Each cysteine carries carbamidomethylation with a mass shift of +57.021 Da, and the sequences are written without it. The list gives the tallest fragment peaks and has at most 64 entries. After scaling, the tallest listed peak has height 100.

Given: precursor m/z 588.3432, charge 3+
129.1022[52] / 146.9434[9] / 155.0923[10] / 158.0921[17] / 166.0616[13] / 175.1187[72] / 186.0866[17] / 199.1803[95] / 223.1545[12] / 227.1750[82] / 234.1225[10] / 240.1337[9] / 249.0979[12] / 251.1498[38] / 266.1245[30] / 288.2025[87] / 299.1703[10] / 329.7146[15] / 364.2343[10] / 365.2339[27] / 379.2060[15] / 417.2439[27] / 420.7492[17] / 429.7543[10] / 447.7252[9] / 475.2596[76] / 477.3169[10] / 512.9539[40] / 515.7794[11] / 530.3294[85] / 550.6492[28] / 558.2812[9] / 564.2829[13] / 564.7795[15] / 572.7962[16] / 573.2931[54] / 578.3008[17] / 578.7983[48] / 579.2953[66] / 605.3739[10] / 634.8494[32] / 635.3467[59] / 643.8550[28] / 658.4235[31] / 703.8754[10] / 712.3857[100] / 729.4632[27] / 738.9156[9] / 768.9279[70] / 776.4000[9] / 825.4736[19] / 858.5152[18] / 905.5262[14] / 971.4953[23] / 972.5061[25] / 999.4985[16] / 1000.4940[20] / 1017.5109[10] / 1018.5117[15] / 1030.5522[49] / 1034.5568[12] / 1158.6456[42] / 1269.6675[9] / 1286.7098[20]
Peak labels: y1 175.1187, y2 288.2025, y3 417.2439, y4 530.3294, y5 658.4235, y5^2+ 329.7146, y6 729.4632, y6^2+ 365.2339, y7^2+ 429.7543, y9 1030.5522, y9^2+ 515.7794, y10 1158.6456, y11 1286.7098, y11^2+ 643.8550, y12^2+ 712.3857, y12^3+ 475.2596, y13^2+ 768.9279, y13^3+ 512.9539, y14^2+ 825.4736, y14^3+ 550.6492, b2 227.1750, b4 477.3169, b5 605.3739, b8 905.5262, b9 1034.5568, y1-NH3 158.0921, y7-H2O^2+ 420.7492, y11-NH3 1269.6675, y11-H2O^2+ 634.8494, y11-NH3^2+ 635.3467, y12-NH3^2+ 703.8754, a2 199.1803, int. IH-CO 223.1545, int. IH 251.1498, int. HQ 266.1245, int. LIH 364.2343, int. IHQ 379.2060
Rank 1: ILIHQKGDEAKLEIR
Confidence: 0.99
Modified residues: none | Formula: C78H135N23O23 | Precursor mass error: -1.3 ppm | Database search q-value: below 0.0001 | Precursor neutral mass: 1762.008 Da

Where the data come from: Species sampled: Mus musculus. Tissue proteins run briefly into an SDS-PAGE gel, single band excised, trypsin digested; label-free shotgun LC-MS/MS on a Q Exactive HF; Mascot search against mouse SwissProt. Digested with trypsin. Acquisition: HCD on Q Exactive HF.